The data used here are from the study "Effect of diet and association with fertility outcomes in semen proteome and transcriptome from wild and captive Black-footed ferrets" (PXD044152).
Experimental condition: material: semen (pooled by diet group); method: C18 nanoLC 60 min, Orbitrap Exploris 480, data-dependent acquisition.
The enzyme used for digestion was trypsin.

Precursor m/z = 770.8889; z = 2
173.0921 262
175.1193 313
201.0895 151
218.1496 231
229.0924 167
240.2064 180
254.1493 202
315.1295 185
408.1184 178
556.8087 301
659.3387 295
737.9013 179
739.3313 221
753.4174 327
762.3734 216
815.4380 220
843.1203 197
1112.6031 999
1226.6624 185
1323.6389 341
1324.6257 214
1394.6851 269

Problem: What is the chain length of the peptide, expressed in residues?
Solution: 14 residues in total.

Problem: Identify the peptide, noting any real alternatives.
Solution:
* AENNPTVRPSQEAK (confidence 99%)

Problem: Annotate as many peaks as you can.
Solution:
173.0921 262 a2
175.1193 313 ?
201.0895 151 b2
218.1496 231 y2
229.0924 167 internal-NN
240.2064 180 ?
254.1493 202 ?
315.1295 185 b3
408.1184 178 ?
556.8087 301 y10++
659.3387 295 y6
737.9013 179 ?
739.3313 221 ?
753.4174 327 ?
762.3734 216 parent-NH3++
815.4380 220 y7
843.1203 197 ?
1112.6031 999 y10
1226.6624 185 y11
1323.6389 341 b12
1324.6257 214 ?
1394.6851 269 b13